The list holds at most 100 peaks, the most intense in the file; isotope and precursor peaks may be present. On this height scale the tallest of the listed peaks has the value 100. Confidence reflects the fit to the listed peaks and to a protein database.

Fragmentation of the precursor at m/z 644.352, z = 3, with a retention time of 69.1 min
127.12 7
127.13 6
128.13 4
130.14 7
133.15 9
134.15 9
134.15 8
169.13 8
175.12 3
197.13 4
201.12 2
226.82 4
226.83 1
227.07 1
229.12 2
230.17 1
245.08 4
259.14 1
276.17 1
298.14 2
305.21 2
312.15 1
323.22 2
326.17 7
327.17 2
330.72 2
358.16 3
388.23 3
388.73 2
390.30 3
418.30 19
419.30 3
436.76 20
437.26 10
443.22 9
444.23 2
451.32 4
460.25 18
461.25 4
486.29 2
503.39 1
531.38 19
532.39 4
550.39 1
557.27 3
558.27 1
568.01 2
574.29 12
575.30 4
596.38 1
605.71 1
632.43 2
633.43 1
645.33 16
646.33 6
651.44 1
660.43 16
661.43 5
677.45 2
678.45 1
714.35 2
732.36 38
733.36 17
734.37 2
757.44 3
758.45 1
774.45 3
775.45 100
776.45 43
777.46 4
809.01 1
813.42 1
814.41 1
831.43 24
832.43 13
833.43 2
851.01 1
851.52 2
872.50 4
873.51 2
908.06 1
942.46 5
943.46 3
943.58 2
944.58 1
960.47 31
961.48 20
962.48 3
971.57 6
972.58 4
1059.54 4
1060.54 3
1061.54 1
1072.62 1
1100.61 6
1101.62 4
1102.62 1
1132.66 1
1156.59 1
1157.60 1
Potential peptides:
1. [TMTpro]-LLEDPVEVSANPSTR | near certain
Monoisotopic mass: 1930.0332 Da | Share of listed intensity explained: 86% | Bond coverage: 12 of 14 | Precursor neutral mass: 1930.034 Da | Stretches of unproven order: S9-A10, P12-S13
Annotated peaks: tag reporter (127.12) | tag reporter (127.13) | tag reporter (128.13) | tag reporter (130.14) | tag reporter (133.15) | tag reporter (134.15) | tag reporter (134.15) | internal PV-CO (169.13) | y1 (175.12) | internal PV (197.13) | internal VE-CO (201.12) | internal ED-H2O (227.07) | internal VE (229.12) | internal ED (245.08) | y2-NH3 (259.14) | y2 (276.17) | tag ion (305.21) | internal DPV (312.15) | internal PVE (326.17) | internal PVE iso1 (327.17) | internal LED (358.16) | a1 (390.30) | b1 (418.30) | b1 iso1 (419.30) | y4-NH3 (443.22) | y4-NH3 iso1 (444.23) | y4 (460.25) | y4 iso1 (461.25) | a2 (503.39) | b2 (531.38) | b2 iso1 (532.39) | y5-NH3 (557.27) | y5-NH3 iso1 (558.27) | y5 (574.29) | y5 iso1 (575.30) | a3 (632.43) | a3 iso1 (633.43) | b3 (660.43) | b3 iso1 (661.43) | y7-H2O (714.35) | y7 (732.36) | y7 iso1 (733.36) | y7 iso2 (734.37) | b4-H2O (757.44) | b4-H2O iso1 (758.45) | b4 (775.45) | b4 iso1 (776.45) | b4 iso2 (777.46) | y8-H2O (813.42) | y8 (831.43) | y8 iso1 (832.43) | y8 iso2 (833.43) | b5 (872.50) | b5 iso1 (873.51) | y9-H2O (942.46) | y9-H2O iso1 (943.46) | a6 (943.58) | a6 iso1 (944.58) | y9 (960.47) | y9 iso1 (961.48) | y9 iso2 (962.48) | b6 (971.57) | b6 iso1 (972.58) | y10 (1059.54) | y10 iso1 (1060.54) | y10 iso2 (1061.54) | a7 (1072.62) | b7 (1100.61) | b7 iso1 (1101.62) | b7 iso2 (1102.62) | y11 (1156.59) | y11 iso1 (1157.60)

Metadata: Enzyme: trypsin. Measured on Orbitrap Fusion Lumos.